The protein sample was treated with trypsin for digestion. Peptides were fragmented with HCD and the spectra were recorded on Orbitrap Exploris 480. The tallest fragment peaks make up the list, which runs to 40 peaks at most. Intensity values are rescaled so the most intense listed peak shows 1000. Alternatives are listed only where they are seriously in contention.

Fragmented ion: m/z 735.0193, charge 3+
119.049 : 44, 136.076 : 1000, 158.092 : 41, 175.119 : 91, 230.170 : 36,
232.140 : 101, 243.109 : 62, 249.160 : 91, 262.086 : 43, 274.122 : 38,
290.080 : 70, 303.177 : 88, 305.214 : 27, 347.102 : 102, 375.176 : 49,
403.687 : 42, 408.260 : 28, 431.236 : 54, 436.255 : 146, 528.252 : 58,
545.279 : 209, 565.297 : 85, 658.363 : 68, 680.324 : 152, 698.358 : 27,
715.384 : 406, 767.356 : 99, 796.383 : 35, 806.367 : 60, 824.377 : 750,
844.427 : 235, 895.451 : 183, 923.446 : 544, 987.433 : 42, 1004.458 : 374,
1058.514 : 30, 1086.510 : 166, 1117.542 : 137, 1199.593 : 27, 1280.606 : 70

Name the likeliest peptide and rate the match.
(tmtpro)-MEDSGVYLC(cam)EGINQAGR
Probability: 0.99

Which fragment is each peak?
136.076 immonium Y, 158.092 y1-NH3, 175.119 y1, 232.140 y2, 243.109 internal NQ, 262.086 internal C(cam)E-CO, 274.122 internal LC(cam), 290.080 internal C(cam)E, 303.177 y3, 305.214 cleaved tag, 347.102 internal C(cam)EG, 408.260 a1, 431.236 y4, 436.255 b1, 528.252 y5-NH3, 545.279 y5, 565.297 b2, 658.363 y6, 680.324 b3, 698.358 y7-NH3, 715.384 y7, 767.356 b4, 796.383 a5, 806.367 b5-H2O, 824.377 b5, 844.427 y8, 895.451 a6, 923.446 b6, 987.433 y9-NH3, 1004.458 y9, 1058.514 a7, 1086.510 b7, 1117.542 y10, 1199.593 b8, 1280.606 y11

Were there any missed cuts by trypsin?
Missed cleavages: none.

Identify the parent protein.
Vascular cell adhesion protein 1 (VCAM1, P19320), residues 571 to 587.

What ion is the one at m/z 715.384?
The peak at m/z 715.384 is y7: the last 7 residues (GINQAGR), charge 1+.

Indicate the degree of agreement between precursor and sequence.
Calculated m/z 735.0196 implies an error of -0.4 ppm.